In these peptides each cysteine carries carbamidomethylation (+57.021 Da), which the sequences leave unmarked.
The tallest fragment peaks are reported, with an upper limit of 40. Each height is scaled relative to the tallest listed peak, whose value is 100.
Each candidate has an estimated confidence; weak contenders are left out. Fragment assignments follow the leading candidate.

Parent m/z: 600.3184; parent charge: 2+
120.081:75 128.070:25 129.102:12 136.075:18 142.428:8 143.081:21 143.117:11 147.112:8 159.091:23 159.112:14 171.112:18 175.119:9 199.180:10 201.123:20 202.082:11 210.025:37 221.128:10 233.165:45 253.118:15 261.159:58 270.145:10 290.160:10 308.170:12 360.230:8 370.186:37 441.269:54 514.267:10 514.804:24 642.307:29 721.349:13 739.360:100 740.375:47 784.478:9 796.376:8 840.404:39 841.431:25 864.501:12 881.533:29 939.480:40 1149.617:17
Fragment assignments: y6 = 642.307 | y7 +P = 739.360 | y7^2 = 370.186 | y8 +T = 840.404 | y9 +V = 939.480 | b2 +LF = 261.159 | b3 +V = 360.230 | b8 = 841.431 | y7-18 = 721.349 | a2 = 233.165 | internal VT = 201.123 | imm(F) = 120.081
Likeliest peptide: LFVTPPEGSSR[+10.0083] (almost certain)
Monoisotopic mass: 1198.6222 Da | Bond coverage: 5 of 10 | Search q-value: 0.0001 | Protein match: Ensconsin (MAP7, Q14244) | Position in protein: 274-284 | Protein's organism: Homo sapiens | Observed mass: 1198.622 Da

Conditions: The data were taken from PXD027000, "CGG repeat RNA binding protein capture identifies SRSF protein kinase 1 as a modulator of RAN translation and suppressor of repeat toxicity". Organism(s): Homo sapiens. Sample conditions: strain: HEK293T; material: cells; extract: FLAG pull-down of PP7-tagged RNA. The enzyme used for digestion was trypsin. Instrument: Orbitrap Fusion (fragmentation by HCD).